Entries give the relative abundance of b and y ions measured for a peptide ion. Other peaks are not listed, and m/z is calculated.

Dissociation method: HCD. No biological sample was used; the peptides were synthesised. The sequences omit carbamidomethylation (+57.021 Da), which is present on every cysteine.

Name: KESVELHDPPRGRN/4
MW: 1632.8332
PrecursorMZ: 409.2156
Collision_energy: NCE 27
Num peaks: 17
316.830 80 y8^3+
348.699 999 y6^2+
354.525 100 y9^3+
406.212 60 y7^2+
412.219 20 b7^2+
430.562 20 y11^3+
444.245 10 b4
459.573 50 y12^3+
469.733 140 b8^2+
474.742 120 y8^2+
502.587 60 y13^3+
531.284 50 y9^2+
573.288 30 b5
595.805 40 y10^2+
645.339 10 y11^2+
686.372 20 b6
696.390 20 y6

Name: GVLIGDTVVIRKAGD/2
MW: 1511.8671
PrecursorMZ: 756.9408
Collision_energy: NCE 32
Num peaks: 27
157.097 190 b2
270.181 999 b3
383.265 70 b4
390.198 40 y4
440.287 20 b5
479.788 60 y9^2+
537.301 40 y10^2+
546.299 130 y5
555.314 20 b6
565.812 200 y11^2+
622.354 340 y12^2+
656.361 20 b7
659.383 140 y6
661.911 50 b13^2+
678.896 240 y13^2+
690.422 20 b14^2+
728.430 20 y14^2+
755.430 10 b8
758.452 250 y7
854.498 20 b9
857.520 140 y8
958.568 260 y9
1073.595 170 y10
1123.683 10 b11
1130.616 979 y11
1243.700 260 y12
1356.785 50 y13

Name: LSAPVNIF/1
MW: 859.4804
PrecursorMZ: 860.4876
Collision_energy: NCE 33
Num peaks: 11
166.086 30 y1
201.123 40 b2
272.160 100 b3
279.170 90 y2
369.213 220 b4
393.213 180 y3
468.282 200 b5
582.325 400 b6
589.334 999 y5
660.372 300 y6
695.409 280 b7

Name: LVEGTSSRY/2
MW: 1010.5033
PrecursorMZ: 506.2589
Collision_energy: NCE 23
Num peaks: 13
182.081 20 y1
213.160 430 b2
342.202 80 b3
399.224 20 b4
400.183 70 y7^2+
425.214 40 y3
449.717 40 y8^2+
500.271 20 b5
512.246 70 y4
613.294 50 y5
670.315 280 y6
799.358 999 y7
898.427 60 y8

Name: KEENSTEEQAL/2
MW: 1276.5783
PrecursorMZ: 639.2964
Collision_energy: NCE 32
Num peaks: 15
132.102 609 y1
203.139 829 y2
331.198 90 y3
387.187 120 b3
409.680 60 b7^2+
474.201 210 b8^2+
501.230 110 b4
538.231 100 b9^2+
573.749 220 b10^2+
588.262 160 b5
689.310 350 b6
818.353 999 b7
947.395 799 b8
1075.454 809 b9
1146.491 220 b10

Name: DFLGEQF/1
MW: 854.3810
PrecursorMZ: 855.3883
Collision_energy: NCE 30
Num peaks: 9
166.086 170 y1
263.103 999 b2
294.145 420 y2
376.187 290 b3
423.187 40 y3
433.208 300 b4
480.209 40 y4
562.251 150 b5
593.293 70 y5

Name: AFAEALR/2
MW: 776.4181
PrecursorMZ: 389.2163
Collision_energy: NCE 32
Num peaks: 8
175.119 170 y1
219.113 180 b2
288.203 30 y2
290.150 10 b3
359.240 230 y3
488.283 280 y4
559.320 999 y5
706.388 70 y6

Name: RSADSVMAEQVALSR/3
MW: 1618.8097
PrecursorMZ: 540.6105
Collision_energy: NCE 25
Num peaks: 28
175.119 50 y1
262.151 220 y2
273.174 40 y5^2+
308.656 30 b6^2+
337.203 30 y6^2+
374.176 170 b7^2+
375.235 270 y3
401.725 40 y7^2+
409.695 280 b8^2+
430.204 40 b4
437.243 40 y8^2+
446.272 999 y4
474.216 260 b9^2+
502.763 70 y9^2+
517.237 140 b5
538.245 150 b10^2+
545.341 589 y5
587.780 160 b11^2+
616.305 929 b6
623.298 50 b12^2+
673.399 500 y6
747.345 669 b7
802.442 290 y7
818.383 440 b8
873.479 310 y8
947.425 180 b9
1004.519 100 y9
1075.484 230 b10

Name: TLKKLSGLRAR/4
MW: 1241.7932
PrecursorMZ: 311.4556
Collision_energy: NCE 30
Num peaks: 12
175.119 280 y1
246.156 70 y2
286.685 130 y5^2+
330.201 749 y6^2+
343.561 90 y9^3+
381.256 60 y10^3+
386.743 609 y7^2+
450.791 999 y8^2+
514.838 260 y9^2+
515.341 140 y4
659.395 90 y6
772.479 40 y7

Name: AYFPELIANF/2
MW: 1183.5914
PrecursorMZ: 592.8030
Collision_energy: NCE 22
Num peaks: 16
166.086 599 y1
235.108 749 b2
280.129 589 y2
351.166 440 y3
382.176 380 b3
464.250 310 y4
479.229 30 b4
577.334 80 y5
608.271 80 b5
706.377 20 y6
721.356 679 b6
803.430 999 y7
834.440 759 b7
905.477 390 b8
950.498 410 y8
1019.520 250 b9

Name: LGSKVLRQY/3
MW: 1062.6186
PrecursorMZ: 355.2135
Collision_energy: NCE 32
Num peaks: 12
171.113 40 b2
182.081 50 y1
310.140 40 y2
386.240 10 b4
403.748 60 y6^2+
447.264 30 y7^2+
466.241 200 y3
475.775 80 y8^2+
485.308 20 b5
579.325 849 y4
678.393 999 y5
806.488 120 y6

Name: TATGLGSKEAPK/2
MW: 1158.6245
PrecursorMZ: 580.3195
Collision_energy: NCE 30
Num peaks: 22
147.113 30 y1
173.092 330 b2
244.166 290 y2
274.140 80 b3
315.203 120 y3
331.161 70 b4
358.701 20 y7^2+
415.243 60 y8^2+
443.753 180 y9^2+
444.245 130 y4
494.277 999 y10^2+
507.267 10 b11^2+
529.796 170 y11^2+
572.340 40 y5
659.372 80 y6
716.394 579 y7
829.478 120 y8
845.436 70 b9
886.499 320 y9
916.473 160 b10
987.547 340 y10
1058.584 10 y11